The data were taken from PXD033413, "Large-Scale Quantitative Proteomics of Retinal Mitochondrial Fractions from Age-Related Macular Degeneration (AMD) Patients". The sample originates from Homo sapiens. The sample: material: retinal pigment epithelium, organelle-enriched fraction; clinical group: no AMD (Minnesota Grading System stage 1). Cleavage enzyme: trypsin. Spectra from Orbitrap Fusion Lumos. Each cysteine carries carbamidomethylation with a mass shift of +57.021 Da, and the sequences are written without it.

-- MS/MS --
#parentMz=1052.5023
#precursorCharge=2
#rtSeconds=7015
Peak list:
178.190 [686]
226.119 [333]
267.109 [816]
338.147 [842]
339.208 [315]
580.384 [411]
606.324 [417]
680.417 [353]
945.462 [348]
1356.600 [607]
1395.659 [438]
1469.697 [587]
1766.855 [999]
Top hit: EHAPSIIFMDEIDSIGSSR [very likely, 90%]
PTMs: none | Calculated mass: 2102.9943 Da | Mass error: -2.0 ppm | Share of listed intensity explained: 65% | From protein: 26S proteasome regulatory subunit 8 (PSMC5, P62195) | Residues: 240-258 | Taxon: Homo sapiens | Precursor neutral mass: 2102.990 Da | Order not fixed by the main ion series: E1-H2, P4-I6, F8-D13, S14-R19
Assigned peaks:
  1766.855 y16
  338.147 b3
  267.109 b2
  1356.600 y12
  1469.697 y13
  606.324 y6
  945.462 y9-H2O